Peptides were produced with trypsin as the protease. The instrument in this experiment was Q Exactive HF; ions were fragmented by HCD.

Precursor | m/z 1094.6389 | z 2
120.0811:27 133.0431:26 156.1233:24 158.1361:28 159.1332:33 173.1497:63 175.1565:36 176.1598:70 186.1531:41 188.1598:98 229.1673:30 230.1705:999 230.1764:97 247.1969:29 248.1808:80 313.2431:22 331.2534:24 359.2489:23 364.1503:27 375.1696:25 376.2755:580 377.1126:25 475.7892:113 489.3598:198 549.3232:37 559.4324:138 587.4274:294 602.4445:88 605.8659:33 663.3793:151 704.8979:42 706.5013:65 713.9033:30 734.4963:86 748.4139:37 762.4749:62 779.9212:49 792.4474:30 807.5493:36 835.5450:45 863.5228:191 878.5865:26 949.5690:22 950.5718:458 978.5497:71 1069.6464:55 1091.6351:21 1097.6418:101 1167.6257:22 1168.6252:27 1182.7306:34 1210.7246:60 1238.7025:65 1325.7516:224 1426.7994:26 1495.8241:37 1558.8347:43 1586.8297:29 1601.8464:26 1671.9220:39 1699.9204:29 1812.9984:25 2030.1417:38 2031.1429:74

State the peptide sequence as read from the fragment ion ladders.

A precursor at m/z 1094.6389 with charge 2+ means a neutral mass of 2187.263 Da.

y-ion ladder, read starting at the C-terminus, from H2O plus a proton (19.018):
y1 376.2755: +357.2577 = K(+229.16)
y2 489.3598: +113.0843 = L/I
y3 602.4445: +113.0847 = L/I
y4 762.4749: +160.0304 = C(+57.02)
y5 863.5228: +101.0479 = T
y6 978.5497: +115.0269 = D
y7 1091.6351: +113.0854 = L/I
y8 1238.7025: +147.0674 = F
y(n) 1601.8464: +363.1439 = a gap, left open
From the final y ion to the whole peptide (MH+): 586.42 = K(+229.16) with the terminal +229.16

Beginning at a proton (1.007), read the b ions from the N-terminus:
b1 587.4274: +586.4201 = K(+229.16) with the terminal +229.16
b2 734.4963: +147.0689 = F
b3 835.5450: +101.0487 = T
b4 950.5718: +115.0268 = D
b5 1097.6418: +147.0700 = F
b6 1210.7246: +113.0828 = L/I
b7 1325.7516: +115.0270 = D
b8 1426.7994: +101.0478 = T
b9 1586.8297: +160.0303 = C(+57.02)
b10 1699.9204: +113.0907 = L/I
b11 1812.9984: +113.0780 = L/I
MH+ minus water minus the last b ion: 357.26 = K(+229.16)

The matched peptide reads [+229.1629]-K[+229.1629]FTDFIDTC[+57.0215]LIK[+229.1629] and has a calculated mass of 2187.258 Da. Telling L from I takes more than these masses.

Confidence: 99%
Assignments: 376.2755 y1, 489.3598 y2, 602.4445 y3, 762.4749 y4, 863.5228 y5, 978.5497 y6, 1091.6351 y7, 1238.7025 y8, 1601.8464 y11, 587.4274 b1, 734.4963 b2, 835.5450 b3, 950.5718 b4, 1097.6418 b5, 1210.7246 b6, 605.8659 b6^2+, 1325.7516 b7, 663.3793 b7^2+, 1426.7994 b8, 713.9033 b8^2+, 1586.8297 b9, 1699.9204 b10, 1812.9984 b11, 359.2489 y1-NH3, 704.8979 b8-H2O^2+, 559.4324 a1, 706.5013 a2, 807.5493 a3, 1069.6464 a5, 1182.7306 a6, 1558.8347 a9, 1671.9220 a10, 364.1503 internal-FTD, 375.1696 internal-TC[+57.0215]L, 377.1126 internal-DTC[+57.0215], 120.0811 imm(F), 133.0431 imm(C(cam)), 230.1705 tag ion